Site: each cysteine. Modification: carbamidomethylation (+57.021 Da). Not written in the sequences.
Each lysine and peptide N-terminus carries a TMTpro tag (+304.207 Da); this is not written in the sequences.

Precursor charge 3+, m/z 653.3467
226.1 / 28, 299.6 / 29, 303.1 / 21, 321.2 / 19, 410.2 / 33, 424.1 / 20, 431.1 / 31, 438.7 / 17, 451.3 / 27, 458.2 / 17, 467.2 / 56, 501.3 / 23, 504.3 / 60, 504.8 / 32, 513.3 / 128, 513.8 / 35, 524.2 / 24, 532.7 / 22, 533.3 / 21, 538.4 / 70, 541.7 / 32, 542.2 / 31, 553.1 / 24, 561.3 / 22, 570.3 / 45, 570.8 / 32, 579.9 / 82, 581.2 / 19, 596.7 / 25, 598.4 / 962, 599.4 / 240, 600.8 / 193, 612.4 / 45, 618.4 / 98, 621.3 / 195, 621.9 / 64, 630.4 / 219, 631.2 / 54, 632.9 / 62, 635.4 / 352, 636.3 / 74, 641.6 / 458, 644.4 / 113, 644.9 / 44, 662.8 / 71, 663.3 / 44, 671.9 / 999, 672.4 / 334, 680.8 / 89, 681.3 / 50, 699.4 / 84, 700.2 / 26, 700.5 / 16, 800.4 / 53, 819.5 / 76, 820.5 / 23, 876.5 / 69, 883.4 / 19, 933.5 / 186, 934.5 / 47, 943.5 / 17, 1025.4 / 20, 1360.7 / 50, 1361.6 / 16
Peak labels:
  303.1 y2 +QR
  501.3 y4 +PT
  598.4 y5 +P
  299.6 y5++
  699.4 y6 +T
  800.4 y7 +T
  1025.4 y9 +PQ
  513.3 y9++
  541.7 y10++ +G
  570.3 y11++ +G
  819.5 b6
  876.5 b7 +G
  933.5 b8 +G
  467.2 b8++
  579.9 b10++ +PQ
  630.4 b11++ +T
  1360.7 b12 +T
  680.8 b12++
  504.3 y9-H2O++
  532.7 y10-H2O++
  561.3 y11-H2O++
  672.4 b5-H2O
  621.3 b11-H2O++
  671.9 b12-H2O++
  599.4 y5 isotope
  700.2 y6 isotope
  820.5 b6 isotope
  934.5 b8 isotope
  1361.6 b12 isotope
ID: AAATAEGGPQTTPPTQR, 0.99
Theoretical neutral mass: 1957.0190 Da
Precursor mass error: -0.4 ppm
Explained intensity: 65%
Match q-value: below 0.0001
Protein's organism: Streptomyces formicae
Order not fixed by the main ion series: A1-E6, P9-Q10, P14-T15, Q16-R17

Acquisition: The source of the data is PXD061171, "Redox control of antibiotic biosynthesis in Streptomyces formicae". Sample source (organism): Streptomyces formicae. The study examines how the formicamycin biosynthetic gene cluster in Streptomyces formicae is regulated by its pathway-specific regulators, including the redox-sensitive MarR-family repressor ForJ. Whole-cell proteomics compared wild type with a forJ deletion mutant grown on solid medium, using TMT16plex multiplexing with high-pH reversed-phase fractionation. Conditions of this sample: material: whole-cell biomass; medium: SFM agar; time: 5 days growth. Proteolysis: trypsin. Instrument and fragmentation method: Orbitrap Eclipse, CID. Fragments were measured at unit resolution, so match them within 0.5 m/z.